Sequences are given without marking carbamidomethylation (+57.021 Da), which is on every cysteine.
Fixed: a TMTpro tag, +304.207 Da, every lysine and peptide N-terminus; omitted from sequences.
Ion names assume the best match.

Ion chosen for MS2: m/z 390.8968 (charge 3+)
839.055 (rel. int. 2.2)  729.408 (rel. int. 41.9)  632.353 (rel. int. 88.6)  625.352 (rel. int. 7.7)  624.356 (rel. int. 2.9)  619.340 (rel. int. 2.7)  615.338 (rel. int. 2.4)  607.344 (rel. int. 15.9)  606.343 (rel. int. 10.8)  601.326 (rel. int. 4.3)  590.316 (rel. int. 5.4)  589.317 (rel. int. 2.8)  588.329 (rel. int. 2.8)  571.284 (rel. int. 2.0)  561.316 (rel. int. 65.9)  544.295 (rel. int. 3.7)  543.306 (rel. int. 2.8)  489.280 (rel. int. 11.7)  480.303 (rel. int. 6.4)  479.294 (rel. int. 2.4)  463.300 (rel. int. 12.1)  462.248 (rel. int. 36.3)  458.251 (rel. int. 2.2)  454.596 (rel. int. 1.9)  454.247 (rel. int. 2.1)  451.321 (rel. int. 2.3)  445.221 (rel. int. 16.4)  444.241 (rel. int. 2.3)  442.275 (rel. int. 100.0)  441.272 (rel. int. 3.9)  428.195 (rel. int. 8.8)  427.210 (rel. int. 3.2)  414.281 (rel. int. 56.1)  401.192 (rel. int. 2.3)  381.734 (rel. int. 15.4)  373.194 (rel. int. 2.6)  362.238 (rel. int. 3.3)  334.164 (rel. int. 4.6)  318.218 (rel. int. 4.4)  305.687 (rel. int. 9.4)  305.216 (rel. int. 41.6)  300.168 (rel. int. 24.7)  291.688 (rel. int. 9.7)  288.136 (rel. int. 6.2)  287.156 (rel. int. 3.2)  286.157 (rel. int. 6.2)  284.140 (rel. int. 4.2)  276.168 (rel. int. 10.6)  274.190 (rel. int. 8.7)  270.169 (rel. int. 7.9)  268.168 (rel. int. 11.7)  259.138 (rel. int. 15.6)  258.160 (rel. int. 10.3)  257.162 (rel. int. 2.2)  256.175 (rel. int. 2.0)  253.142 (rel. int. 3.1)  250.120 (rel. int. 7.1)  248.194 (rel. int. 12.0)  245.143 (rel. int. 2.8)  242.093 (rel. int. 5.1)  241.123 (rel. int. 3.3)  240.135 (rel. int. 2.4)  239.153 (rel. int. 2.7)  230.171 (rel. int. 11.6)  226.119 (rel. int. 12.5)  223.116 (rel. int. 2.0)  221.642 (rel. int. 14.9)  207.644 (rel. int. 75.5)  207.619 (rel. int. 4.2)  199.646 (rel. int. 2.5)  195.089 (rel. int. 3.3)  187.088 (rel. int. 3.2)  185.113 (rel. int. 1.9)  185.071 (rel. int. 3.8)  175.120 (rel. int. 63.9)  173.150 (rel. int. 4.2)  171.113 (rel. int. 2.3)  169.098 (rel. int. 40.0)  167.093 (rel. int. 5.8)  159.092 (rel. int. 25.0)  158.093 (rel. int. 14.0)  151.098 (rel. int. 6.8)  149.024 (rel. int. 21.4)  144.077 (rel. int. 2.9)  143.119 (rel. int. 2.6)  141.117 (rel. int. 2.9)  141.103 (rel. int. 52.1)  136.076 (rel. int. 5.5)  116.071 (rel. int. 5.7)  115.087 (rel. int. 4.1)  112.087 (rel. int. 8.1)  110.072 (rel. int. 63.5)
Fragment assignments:
175.120	y1+ +R
276.168	y2+ +T
462.248	y3+ +W
561.316	y4+ +V
632.353	y5+ +A
729.408	y6+ +P
442.275	b1+ +H
221.642	b1++
270.169	b2++ +P
305.687	b3++ +A
158.093	y1-NH3+
258.160	y2-H2O+
444.241	y3-H2O+
445.221	y3-NH3+
223.116	y3-NH3++
543.306	y4-H2O+
544.295	y4-NH3+
414.281	a1+
141.103	int PA-CO
143.119	int AV-CO
169.098	int PA
171.113	int AV
268.168	int PAV
286.157	int VW
288.136	int WT
454.247	int PAVW
110.072	immonium H
112.087	immonium R-NH3
159.092	immonium W
305.216	intact tag
Plausible peptides:
- HPAVWTR, very strong, 99%
Chemical formula: C48[13C]7H84N14[15N]2O12; Mass error: +4.7 ppm; Backbone bonds with an ion: 6 of 6; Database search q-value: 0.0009; Organism: Mus musculus; Measured neutral mass: 1169.669 Da; Residues the ladder does not order: none

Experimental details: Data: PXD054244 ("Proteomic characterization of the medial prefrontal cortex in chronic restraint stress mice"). Material from Mus musculus was analysed. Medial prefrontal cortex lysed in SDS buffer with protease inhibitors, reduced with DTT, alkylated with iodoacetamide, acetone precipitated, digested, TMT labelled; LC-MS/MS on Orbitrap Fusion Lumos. Sample details: material: medial prefrontal cortex. Protease: trypsin. Tandem mass spectra were obtained on Orbitrap Fusion Lumos.